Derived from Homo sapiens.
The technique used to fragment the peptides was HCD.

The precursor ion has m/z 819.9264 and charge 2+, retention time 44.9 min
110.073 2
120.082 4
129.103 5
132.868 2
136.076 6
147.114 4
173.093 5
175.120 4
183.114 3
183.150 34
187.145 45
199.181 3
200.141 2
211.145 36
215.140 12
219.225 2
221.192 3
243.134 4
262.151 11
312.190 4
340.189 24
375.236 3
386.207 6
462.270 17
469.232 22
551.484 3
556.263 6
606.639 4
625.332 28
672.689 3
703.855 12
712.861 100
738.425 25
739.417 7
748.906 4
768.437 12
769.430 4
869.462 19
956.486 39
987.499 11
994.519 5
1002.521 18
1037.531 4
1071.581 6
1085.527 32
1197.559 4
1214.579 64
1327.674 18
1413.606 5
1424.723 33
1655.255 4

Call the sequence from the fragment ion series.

Neutral precursor mass: 1637.838 Da, from m/z 819.9264 at charge 2+.

Reading the y ions from the C-terminus, with water plus a proton (19.018) as the start:
y1 175.120: +156.102 = R
y2 262.151: +87.031 = S
y3 375.236: +113.085 = L/I
y4 462.270: +87.034 = S
y5 625.332: +163.062 = Y
y6 738.425: +113.093 = L/I
y7 869.462: +131.037 = M
y8 956.486: +87.024 = S
y9 1085.527: +129.041 = E
y10 1214.579: +129.052 = E
y11 1327.674: +113.095 = L/I
y12 1424.723: +97.049 = P
Beyond the last y ion, up to the whole peptide (MH+): 214.12 = a gap that could be L/I + T

b series read N-terminus first; origin at a proton (1.007):
b2 215.140: +214.133 = a gap that could be L/I + T
b3 312.190: +97.050 = P

These singly charged ions give only part of the sequence: <gap 214.133>PLEESMLYSLSR. Leu and Ile weigh the same, so both are written L.

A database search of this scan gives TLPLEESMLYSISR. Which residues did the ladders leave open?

214.133 Da is TL, whose residues add up to 214.132.
The whole peptide comes to 1637.833 Da, against 1637.838 measured.

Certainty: 99%
Marked peaks:
mz,ion
712.861,y12 2+
1214.579,y10
187.145,a2
956.486,y8
211.145,internal LP
183.150,internal LP-CO
1424.723,y12
1085.527,y9
625.332,y5
738.425,y6
340.189,internal PLE
469.232,internal PLEE
869.462,y7
1327.674,y11
462.270,y4
215.140,b2
703.855,y12-H2O 2+
262.151,y2
136.076,Y immonium
556.263,internal PLEES
175.120,y1
1197.559,y10-NH3
243.134,internal LE
312.190,b3
375.236,y3